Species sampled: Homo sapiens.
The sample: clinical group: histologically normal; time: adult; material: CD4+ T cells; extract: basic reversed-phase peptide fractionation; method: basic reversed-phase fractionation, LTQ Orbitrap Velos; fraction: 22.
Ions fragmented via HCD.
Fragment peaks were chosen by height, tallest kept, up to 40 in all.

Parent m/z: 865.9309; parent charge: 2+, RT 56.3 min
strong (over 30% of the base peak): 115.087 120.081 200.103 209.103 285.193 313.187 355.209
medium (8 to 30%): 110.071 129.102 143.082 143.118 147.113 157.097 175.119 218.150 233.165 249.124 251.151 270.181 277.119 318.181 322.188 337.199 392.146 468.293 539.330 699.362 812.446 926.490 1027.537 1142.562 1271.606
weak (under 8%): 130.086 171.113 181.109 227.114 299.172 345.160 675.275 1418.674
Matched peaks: {"y1": 147.113, "y2": 218.150, "y3": 355.209, "y4": 468.293, "y5": 539.330, "y6": 699.362, "y7": 812.446, "y8": 926.490, "y9": 1027.537, "y10": 1142.562, "y11": 1271.606, "y12": 1418.674, "b1": 143.082, "b2": 200.103, "b3": 313.187, "y1-H2O": 129.102, "y1-NH3": 130.086, "y3-H2O": 337.199, "a1": 115.087, "a3": 285.193, "GL-CO internal": 143.118, "GL internal": 171.113, "HA-CO internal": 181.109, "HA internal": 209.103, "FE-CO internal": 249.124, "IH internal": 251.151, "FE internal": 277.119, "GLF internal": 318.181, "AIH internal": 322.188, "LC[+57.0215]A internal": 345.160, "FED internal": 392.146, "imm(H)": 110.071, "imm(F)": 120.081}
ID: [+43.0058]-VGLFEDTNLC[+57.0215]AIHAK
Estimated probability: 0.99
Modified residues: carbamylation on the N-terminus and carbamidomethylation on C10; Chemical formula: C75H119N21O24S; Calculated monoisotopic mass: 1729.8458 Da; Precursor error: +0.9 ppm; Explained intensity: 92%; Observed mass: 1729.847 Da; Stretches of unproven order: none